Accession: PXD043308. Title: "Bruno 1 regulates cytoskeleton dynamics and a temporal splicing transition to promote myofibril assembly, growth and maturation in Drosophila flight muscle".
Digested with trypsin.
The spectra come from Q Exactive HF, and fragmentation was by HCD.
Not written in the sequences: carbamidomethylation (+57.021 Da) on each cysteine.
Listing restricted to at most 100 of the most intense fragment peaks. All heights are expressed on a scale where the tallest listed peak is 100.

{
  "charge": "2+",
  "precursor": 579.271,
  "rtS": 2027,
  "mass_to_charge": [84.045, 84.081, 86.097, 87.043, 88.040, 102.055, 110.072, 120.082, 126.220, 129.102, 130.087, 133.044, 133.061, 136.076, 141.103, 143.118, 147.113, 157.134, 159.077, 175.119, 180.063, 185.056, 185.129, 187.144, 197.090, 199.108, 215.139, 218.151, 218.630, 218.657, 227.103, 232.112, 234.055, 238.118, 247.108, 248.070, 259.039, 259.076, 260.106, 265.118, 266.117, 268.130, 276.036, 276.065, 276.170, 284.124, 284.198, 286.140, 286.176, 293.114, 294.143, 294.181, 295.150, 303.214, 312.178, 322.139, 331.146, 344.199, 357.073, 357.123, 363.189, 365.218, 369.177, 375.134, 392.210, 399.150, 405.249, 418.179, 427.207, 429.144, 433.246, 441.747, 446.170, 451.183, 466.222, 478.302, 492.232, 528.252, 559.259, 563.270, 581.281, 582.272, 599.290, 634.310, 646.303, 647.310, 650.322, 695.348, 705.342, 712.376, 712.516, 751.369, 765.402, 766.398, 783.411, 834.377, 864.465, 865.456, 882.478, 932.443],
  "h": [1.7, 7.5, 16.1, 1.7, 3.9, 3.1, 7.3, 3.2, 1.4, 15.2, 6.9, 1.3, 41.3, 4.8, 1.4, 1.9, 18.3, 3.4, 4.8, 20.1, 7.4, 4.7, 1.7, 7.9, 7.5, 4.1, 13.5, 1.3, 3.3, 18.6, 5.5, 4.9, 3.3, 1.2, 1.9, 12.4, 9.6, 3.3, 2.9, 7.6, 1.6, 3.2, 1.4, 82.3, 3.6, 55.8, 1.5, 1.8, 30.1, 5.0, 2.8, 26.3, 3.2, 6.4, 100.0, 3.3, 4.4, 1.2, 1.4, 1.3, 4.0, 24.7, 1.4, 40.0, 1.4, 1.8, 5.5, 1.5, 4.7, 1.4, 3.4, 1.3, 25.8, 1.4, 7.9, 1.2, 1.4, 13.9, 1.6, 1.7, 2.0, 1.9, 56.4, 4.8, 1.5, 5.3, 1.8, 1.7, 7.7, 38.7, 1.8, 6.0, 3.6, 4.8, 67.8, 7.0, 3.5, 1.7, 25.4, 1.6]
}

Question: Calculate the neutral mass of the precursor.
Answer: A neutral mass of 1156.527 Da follows from (m/z − 1.00728) × 2.

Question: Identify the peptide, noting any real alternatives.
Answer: DCVAIATDHR (almost certain)

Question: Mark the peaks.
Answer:
ion	m/z
imm L/I	86.097
a1	88.040
imm H	110.072
imm C(cam)	133.044
AI-CO internal	157.134
y1	175.119
AI internal	185.129
CV-CO internal	232.112
a2	248.070
CV internal	260.106
b2	276.065
VAI internal	284.198
IAT internal	286.176
y2-NH3	295.150
y2	312.178
CVA internal	331.146
b3-H2O	357.123
b3	375.134
y7 2+	392.210
a4	418.179
y3	427.207
y8 2+	441.747
b4	446.170
y4	528.252
b5	559.259
y5-H2O	581.281
y5	599.290
y6-NH3	695.348
y6	712.376
y7-H2O	765.402
y7	783.411
y8-H2O	864.465
y8-NH3	865.456
y8	882.478

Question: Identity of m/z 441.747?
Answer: At m/z 441.747: y8 2+, corresponding to the last 8 residues (VAIATDHR), charge 2+.

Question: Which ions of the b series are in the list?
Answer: b2, b3, b4 and b5.